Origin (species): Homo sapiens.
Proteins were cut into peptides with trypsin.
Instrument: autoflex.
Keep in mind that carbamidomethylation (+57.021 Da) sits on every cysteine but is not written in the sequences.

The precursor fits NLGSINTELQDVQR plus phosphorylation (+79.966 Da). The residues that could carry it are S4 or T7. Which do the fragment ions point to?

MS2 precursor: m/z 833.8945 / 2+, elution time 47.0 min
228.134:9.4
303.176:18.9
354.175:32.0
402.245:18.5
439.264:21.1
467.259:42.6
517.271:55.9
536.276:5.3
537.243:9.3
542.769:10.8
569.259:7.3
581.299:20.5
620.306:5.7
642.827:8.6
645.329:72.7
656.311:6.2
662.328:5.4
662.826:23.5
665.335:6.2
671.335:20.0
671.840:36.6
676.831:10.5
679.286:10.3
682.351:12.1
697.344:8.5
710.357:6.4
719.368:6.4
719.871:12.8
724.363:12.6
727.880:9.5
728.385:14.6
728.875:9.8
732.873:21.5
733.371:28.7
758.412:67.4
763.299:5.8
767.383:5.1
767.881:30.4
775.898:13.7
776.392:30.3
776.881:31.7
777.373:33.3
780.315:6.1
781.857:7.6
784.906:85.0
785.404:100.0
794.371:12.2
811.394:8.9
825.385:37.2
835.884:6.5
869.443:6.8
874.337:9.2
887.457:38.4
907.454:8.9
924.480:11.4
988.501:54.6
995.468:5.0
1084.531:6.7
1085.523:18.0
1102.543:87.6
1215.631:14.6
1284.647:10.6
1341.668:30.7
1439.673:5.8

Site assignment: S4 (NLGS[Phospho]INTELQDVQR). y8 at 988.501, y9 at 1102.543 and y10 at 1215.631: consistent with S4, not with T7.

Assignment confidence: 0.99
Interpreted peaks:
b2 228.134
y2 303.176
b4-H3PO4 354.175
y3 402.245
b5-H3PO4 467.259
y4 517.271
y9-H2O++ 542.769
b6-H3PO4 581.299
y11-H3PO4++ 642.827
y5 645.329
y12-H3PO4++ 671.335
b6 679.286
b7-H3PO4 682.351
y13-H3PO4++ 727.880
y13-H3PO4++ isotope 728.385
y6 758.412
b7-NH3 763.299
precursor-H3PO4++ 784.906
precursor-H3PO4++ isotope 785.404
b8-H3PO4 811.394
precursor-NH3++ 825.385
y7-H2O 869.443
y7 887.457
b9-H3PO4 924.480
y8 988.501
y9-H2O 1084.531
y9-NH3 1085.523
y9 1102.543
y10 1215.631
y11-H3PO4 1284.647
y12-H3PO4 1341.668